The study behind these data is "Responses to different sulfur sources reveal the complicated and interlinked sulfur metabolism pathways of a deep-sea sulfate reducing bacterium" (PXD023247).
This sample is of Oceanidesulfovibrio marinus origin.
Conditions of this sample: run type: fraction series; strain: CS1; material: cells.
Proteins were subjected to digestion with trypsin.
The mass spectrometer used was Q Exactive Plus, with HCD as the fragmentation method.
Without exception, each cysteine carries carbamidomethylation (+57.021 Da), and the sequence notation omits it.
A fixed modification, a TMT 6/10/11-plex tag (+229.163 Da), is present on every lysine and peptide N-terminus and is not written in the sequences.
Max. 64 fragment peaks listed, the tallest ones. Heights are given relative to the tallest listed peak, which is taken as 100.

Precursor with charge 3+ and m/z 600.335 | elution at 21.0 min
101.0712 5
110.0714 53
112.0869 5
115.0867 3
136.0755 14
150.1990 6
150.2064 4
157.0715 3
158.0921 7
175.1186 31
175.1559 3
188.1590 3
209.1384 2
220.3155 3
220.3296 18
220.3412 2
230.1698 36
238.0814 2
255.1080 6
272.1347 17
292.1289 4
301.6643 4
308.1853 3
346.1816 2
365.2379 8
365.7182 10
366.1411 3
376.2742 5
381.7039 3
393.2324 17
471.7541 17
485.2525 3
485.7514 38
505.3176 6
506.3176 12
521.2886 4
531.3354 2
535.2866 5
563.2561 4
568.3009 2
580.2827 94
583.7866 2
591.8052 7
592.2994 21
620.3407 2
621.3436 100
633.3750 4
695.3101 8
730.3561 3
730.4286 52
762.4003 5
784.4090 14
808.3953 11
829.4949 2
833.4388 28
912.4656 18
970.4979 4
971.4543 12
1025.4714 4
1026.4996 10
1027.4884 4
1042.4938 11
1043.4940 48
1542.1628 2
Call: STLCAAHVPQEK (confidence 0.99)
Theoretical neutral mass: 1797.9813 Da; Share of listed intensity explained: 31%; Backbone bonds with an ion: 8 of 11; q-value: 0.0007; Source protein: siroheme decarboxylase (DQK91_00255, A0A6P1ZLL4); Position in protein: 66-77; Neutral mass: 1797.983 Da
Fragment assignments: {"Imm-Q": 101.07, "Imm-H": 110.07, "tag ion": 230.17, "y3-H2O 2+": 308.19, "y4 2+": 365.72, "y1": 376.27, "b7 2+": 485.75, "y2": 505.32, "b3": 531.34, "b8 2+": 535.29, "y3": 633.38, "y4": 730.43, "b5": 762.40, "y5": 829.49, "b6": 833.44, "b7": 970.50}